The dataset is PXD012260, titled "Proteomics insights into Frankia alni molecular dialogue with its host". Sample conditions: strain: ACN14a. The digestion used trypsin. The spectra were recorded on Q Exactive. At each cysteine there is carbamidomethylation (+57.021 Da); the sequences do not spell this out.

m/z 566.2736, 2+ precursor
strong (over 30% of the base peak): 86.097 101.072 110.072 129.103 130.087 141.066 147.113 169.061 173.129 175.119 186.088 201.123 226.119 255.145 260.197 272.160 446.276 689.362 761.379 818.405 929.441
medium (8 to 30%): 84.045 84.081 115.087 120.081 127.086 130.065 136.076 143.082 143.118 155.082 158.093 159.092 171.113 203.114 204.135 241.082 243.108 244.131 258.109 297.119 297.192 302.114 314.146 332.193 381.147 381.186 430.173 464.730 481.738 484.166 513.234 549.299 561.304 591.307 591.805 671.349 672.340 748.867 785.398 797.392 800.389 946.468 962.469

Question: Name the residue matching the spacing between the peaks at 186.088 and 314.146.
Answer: The peaks are 128.058 apart, matching glutamine (Q) with residue mass 128.059.

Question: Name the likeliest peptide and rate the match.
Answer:
- ANQEQDWLK	0.99

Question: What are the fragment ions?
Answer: 84.045 is imm(E-18); 84.081 is imm(K-17); 86.097 is imm(L/I); 101.072 is imm(Q); 129.103 is y1-18; 130.087 is y1-17; 147.113 is y1; 158.093 is a2; 159.092 is imm(W); 169.061 is b2-17; 186.088 is b2; 243.108 is internal-NQ; 258.109 is internal-QE; 260.197 is y2; 297.119 is b3-17; 302.114 is internal-DW; 314.146 is b3; 430.173 is internal-QDW; 446.276 is y3; 464.730 is y7-18^2; 561.304 is y4; 671.349 is y5-18; 672.340 is y5-17; 689.362 is y5; 800.389 is y6-18; 818.405 is y6; 929.441 is y7-17; 946.468 is y7

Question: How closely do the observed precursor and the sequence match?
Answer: The calculated m/z comes out at 566.2751, for an error of -2.6 ppm.

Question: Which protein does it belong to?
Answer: Circadian input-output histidine kinase CikA (FRAAL6455, Q0RBV2), residues 660 to 668.